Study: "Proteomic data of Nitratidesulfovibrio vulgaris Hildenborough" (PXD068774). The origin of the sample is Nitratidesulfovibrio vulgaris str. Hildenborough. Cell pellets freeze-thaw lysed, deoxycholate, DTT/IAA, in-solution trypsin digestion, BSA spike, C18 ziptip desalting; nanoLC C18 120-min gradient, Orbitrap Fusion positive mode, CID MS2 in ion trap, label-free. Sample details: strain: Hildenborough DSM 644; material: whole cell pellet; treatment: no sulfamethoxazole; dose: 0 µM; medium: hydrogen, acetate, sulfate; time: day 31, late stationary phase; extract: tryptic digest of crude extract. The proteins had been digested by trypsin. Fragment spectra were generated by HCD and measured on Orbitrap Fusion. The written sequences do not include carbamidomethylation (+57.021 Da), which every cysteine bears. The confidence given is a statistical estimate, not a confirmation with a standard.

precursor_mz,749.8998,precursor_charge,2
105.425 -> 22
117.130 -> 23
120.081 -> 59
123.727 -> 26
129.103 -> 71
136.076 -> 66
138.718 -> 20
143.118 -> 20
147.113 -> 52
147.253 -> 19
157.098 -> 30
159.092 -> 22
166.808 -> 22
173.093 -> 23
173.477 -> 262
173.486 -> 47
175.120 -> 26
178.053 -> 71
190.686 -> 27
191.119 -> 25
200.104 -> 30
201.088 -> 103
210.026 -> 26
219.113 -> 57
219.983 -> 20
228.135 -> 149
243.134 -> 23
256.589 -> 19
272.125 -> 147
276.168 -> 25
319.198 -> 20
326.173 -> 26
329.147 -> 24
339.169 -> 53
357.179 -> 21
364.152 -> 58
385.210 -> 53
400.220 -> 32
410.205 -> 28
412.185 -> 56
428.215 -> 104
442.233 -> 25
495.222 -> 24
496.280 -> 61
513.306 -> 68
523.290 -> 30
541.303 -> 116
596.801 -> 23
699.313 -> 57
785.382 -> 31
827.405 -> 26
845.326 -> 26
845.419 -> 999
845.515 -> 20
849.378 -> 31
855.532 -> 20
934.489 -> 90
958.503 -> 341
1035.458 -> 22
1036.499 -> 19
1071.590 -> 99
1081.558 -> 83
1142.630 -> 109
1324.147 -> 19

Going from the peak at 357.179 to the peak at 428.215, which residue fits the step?
They sit 71.036 apart, and that matches alanine (A) (residue mass 71.037).

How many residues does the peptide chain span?
A total of 14 residues.

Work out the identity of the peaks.
  147.113 y(1) +K
  845.419 y(7)
  958.503 y(8) +I
  1071.590 y(9) +I
  1142.630 y(10) +A
  157.098 b(2) +GV
  228.135 b(3) +A
  357.179 b(4) +E
  428.215 b(5) +A
  541.303 b(6) +I
  827.405 y(7)-18
  339.169 b(4)-18
  410.205 b(5)-18
  523.290 b(6)-18
  129.103 a(2)
  400.220 a(5)
  513.306 a(6)
  173.093 int AE-28
  201.088 int AE
  272.125 int AEA
  385.210 int AEAI
  412.185 int PGQE
  699.313 int PGQETW
  159.092 immonium W

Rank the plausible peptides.
GVAEAIIPGQETWK - very high

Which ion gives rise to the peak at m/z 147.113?
That's y(1) at m/z 147.113, in other words the last residue (K), charge 1+.